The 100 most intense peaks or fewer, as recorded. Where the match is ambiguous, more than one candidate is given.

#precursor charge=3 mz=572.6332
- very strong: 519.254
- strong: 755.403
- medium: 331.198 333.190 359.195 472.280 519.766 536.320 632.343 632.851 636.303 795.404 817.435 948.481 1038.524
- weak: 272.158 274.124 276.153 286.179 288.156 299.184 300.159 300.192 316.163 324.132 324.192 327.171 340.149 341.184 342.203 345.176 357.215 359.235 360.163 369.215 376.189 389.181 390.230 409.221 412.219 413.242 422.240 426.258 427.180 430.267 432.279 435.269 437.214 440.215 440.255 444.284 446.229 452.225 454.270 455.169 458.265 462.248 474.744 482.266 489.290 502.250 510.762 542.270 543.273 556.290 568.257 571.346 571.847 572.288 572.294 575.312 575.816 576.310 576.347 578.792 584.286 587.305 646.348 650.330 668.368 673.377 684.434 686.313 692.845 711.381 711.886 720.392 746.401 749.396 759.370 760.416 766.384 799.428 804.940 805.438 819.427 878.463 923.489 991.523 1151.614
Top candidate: ALFLDAHMGSHTFLR, probability 99%
PTMs: none; Formula: C78H118N22O20S; Calculated mass: 1714.8613 Da; Explained intensity: 15%; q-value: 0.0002; Species: Hordeum vulgare; Order not fixed by the main ion series: A1-L2, F13-R15
Peak identities: 409.221 y7^2, 435.269 y3, 474.744 y8^2, 536.320 y4, 543.273 y9^2, 578.792 y10^2, 636.303 y11^2, 673.377 y5, 692.845 y12^2, 760.416 y6, 766.384 y13^2, 799.428 y7-H2O, 817.435 y7, 948.481 y8

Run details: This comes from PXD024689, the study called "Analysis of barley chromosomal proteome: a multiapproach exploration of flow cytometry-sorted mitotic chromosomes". In terms of species, the sample is from Hordeum vulgare. Formaldehyde-fixed flow-sorted chromosomes were decrosslinked by heat, DNA digested by nuclease, proteins digested with trypsin in-gel or in-solution, peptides fractionated by SCX or reversed-phase microgradient, then nanoLC-MS/MS on a maXis UHR-Q-TOF, top-5 data-dependent CID. Sample details: strain: Morex. Digest: trypsin. Recorded on maXis.